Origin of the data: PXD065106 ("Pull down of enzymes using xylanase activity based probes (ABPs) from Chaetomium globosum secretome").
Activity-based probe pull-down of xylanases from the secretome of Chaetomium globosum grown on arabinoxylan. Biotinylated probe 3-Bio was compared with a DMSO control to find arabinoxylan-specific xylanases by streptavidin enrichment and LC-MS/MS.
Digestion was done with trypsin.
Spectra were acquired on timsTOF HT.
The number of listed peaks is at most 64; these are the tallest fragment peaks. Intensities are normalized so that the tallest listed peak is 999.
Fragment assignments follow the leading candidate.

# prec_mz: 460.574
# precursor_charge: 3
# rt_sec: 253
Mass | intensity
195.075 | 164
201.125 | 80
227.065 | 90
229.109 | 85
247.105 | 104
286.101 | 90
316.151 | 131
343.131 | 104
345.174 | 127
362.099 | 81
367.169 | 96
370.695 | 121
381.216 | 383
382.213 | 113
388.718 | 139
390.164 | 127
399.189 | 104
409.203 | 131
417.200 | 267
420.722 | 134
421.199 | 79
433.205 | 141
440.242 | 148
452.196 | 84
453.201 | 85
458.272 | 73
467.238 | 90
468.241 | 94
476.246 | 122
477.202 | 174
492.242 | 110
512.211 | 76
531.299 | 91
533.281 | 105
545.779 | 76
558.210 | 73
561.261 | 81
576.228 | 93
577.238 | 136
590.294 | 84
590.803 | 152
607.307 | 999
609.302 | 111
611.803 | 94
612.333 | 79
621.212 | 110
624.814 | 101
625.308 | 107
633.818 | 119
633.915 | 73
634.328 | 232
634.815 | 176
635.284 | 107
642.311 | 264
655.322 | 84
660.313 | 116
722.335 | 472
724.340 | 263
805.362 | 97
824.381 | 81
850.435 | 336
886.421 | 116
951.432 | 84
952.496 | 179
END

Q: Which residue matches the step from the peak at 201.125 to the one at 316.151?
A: It works out to 115.026, which fits aspartate (D) (residue mass 115.027).

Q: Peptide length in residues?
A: A total of 12 residues.

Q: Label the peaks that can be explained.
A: y5 (607.307) | y6 (722.335) | y3 (381.216) | y7 (850.435) | int(SDLT) (417.200) | b3 (316.151) | y8^2 (476.246) | y11^2 (633.818) | y4-H2O (492.242) | y11-NH3^2 (625.308) | y11-H2O^2 (624.814) | y8-H2O^2 (467.238) | y10^2 (590.294) | b2 (201.125)

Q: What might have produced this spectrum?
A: LSDLTKDPEYAK - 99%

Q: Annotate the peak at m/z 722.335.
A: The m/z 722.335 peak is y6, meaning the last 6 residues (DPEYAK), charge 1+.

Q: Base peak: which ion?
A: You are looking at y5 at m/z 607.307, which corresponds to the last 5 residues (PEYAK), charge 1+.